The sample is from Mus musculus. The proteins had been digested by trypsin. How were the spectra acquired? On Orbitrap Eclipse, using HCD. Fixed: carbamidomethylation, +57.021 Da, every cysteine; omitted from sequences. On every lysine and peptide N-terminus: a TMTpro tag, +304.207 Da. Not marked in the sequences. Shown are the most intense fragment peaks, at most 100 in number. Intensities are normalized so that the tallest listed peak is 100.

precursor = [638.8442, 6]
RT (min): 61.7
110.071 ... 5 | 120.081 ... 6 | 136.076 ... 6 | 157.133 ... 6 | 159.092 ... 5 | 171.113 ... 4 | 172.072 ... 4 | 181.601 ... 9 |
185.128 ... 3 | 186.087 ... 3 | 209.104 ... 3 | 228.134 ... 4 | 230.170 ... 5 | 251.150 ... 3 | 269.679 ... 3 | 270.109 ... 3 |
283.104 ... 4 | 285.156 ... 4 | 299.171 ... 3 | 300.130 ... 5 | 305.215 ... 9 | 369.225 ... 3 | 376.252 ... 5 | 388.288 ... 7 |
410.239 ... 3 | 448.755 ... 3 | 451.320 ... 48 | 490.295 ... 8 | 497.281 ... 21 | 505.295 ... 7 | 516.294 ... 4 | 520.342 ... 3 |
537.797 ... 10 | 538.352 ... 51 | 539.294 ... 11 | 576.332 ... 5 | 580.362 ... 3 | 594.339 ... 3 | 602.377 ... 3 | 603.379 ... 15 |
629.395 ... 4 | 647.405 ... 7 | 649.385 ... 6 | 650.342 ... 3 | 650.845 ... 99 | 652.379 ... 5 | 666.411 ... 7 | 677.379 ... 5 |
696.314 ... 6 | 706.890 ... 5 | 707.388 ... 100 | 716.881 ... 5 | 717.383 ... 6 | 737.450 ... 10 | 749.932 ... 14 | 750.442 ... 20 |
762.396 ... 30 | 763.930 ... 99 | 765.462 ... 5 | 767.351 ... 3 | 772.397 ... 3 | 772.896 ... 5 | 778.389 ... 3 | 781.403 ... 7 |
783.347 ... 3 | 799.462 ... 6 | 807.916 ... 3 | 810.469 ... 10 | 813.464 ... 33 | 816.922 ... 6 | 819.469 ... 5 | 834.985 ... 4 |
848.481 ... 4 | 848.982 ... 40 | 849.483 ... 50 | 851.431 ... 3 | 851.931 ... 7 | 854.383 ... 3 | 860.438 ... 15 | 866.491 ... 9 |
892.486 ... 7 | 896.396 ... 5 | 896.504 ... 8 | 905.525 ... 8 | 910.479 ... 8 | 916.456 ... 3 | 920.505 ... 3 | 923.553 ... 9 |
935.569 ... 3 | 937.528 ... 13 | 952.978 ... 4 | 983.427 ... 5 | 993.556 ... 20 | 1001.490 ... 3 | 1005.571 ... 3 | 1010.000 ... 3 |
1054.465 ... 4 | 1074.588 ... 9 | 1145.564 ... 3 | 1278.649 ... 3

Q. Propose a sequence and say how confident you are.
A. AEAADLRPGDIIVAINGQSAENMLHAEAQSK (0.99)

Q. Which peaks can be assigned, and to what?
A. 110.071 = Imm-H, 157.133 = int. AI-CO, 171.113 = int. VA, 172.072 = int. NG, 185.128 = int. AI, 186.087 = int. GQ, 209.104 = int. HA, 228.134 = int. IN, 251.150 = int. LH, 269.679 = y2^2, 270.109 = int. PGD, 285.156 = int. ING, 299.171 = int. AIN, 300.130 = int. NGQ, 305.215 = whole tag, 369.225 = y4^2, 376.252 = b1, 451.320 = y1, 505.295 = b2, 516.294 = b7^2, 520.342 = y2-H2O, 537.797 = y7^2, 538.352 = y2, 576.332 = b3, 594.339 = y8^2, 649.385 = y3-NH3, 650.845 = b10^2, 666.411 = y3, 707.388 = b11^2, 716.881 = y10^2, 717.383 = y10^2 iso1, 737.450 = y4, 762.396 = b5, 763.930 = b12^2, 772.397 = y11-H2O^2, 772.896 = y11-NH3^2, 781.403 = y11^2, 807.916 = y12-H2O^2, 813.464 = b13^2, 816.922 = y12^2, 848.481 = y5-H2O, 848.982 = b14^2, 849.483 = b14^2 iso1, 851.431 = y13-H2O^2, 851.931 = y13-NH3^2, 860.438 = y13^2, 866.491 = y5, 905.525 = b15^2, 920.505 = y6-NH3, 937.528 = y6, 952.978 = y15^2, 1001.490 = y16-NH3^2, 1010.000 = y16^2, 1074.588 = y7
Likely also present: LQTYLPPSVMLPPR [z=3] - 647.405 = b3, 810.469 = b4, 896.504 = y8, 923.553 = b5, 993.556 = y9